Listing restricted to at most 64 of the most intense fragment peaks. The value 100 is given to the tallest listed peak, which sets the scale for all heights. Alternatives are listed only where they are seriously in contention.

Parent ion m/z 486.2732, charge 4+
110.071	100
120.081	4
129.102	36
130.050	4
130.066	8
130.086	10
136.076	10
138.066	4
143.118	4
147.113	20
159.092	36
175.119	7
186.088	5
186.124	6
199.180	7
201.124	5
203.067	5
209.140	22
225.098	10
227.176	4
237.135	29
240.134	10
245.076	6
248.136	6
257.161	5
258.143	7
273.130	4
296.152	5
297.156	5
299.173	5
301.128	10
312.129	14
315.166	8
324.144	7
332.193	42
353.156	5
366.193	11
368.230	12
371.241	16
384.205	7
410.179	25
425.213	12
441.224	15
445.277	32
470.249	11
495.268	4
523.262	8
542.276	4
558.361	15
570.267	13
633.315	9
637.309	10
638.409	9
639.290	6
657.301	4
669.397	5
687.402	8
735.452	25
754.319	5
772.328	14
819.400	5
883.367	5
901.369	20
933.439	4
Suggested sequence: SSHLPTEVVEKPPAVPVR - 90%
Modifications: none | Calculated monoisotopic mass: 1941.0684 Da | Mass error: -2.4 ppm | Share of listed intensity explained: 25% | Bonds covered: 5 of 17 | Precursor neutral mass: 1941.064 Da
Explained peaks:
110.071	100 = imm H
120.081	4 = ?
129.102	36 = ?
130.050	4 = ?
130.066	8 = ?
130.086	10 = ?
136.076	10 = ?
138.066	4 = ?
143.118	4 = ?
147.113	20 = ?
159.092	36 = ?
175.119	7 = y1
186.088	5 = ?
186.124	6 = y3++
199.180	7 = ?
201.124	5 = ?
203.067	5 = ?
209.140	22 = ?
225.098	10 = ?
227.176	4 = ?
237.135	29 = ?
240.134	10 = ?
245.076	6 = ?
248.136	6 = ?
257.161	5 = y2-NH3
258.143	7 = ?
273.130	4 = ?
296.152	5 = ?
297.156	5 = ?
299.173	5 = ?
301.128	10 = ?
312.129	14 = b3
315.166	8 = ?
324.144	7 = ?
332.193	42 = ?
353.156	5 = ?
366.193	11 = ?
368.230	12 = y7++
371.241	16 = y3
384.205	7 = ?
410.179	25 = ?
425.213	12 = b4
441.224	15 = ?
445.277	32 = ?
470.249	11 = ?
495.268	4 = ?
523.262	8 = ?
542.276	4 = ?
558.361	15 = ?
570.267	13 = ?
633.315	9 = ?
637.309	10 = ?
638.409	9 = ?
639.290	6 = ?
657.301	4 = ?
669.397	5 = ?
687.402	8 = ?
735.452	25 = y7
754.319	5 = ?
772.328	14 = ?
819.400	5 = ?
883.367	5 = ?
901.369	20 = ?
933.439	4 = ?
Probable co-eluting peptide: HSQGINWYHWK, 3+, precursor 485.90. Ions: y1 = 147.113 | b2 = 225.098 | b3 = 353.156 | b4 = 410.179 | y3 = 470.249 | b5 = 523.262 | y4 = 633.315 | b6 = 637.309 | y5 = 819.400 | y6 = 933.439

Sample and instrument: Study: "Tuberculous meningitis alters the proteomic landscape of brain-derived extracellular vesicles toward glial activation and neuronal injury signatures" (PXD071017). Organism of origin: Oryctolagus cuniculus. Experimental condition: material: brain-derived extracellular vesicles. Proteolysis was carried out with trypsin. The data come from Orbitrap Exploris 240.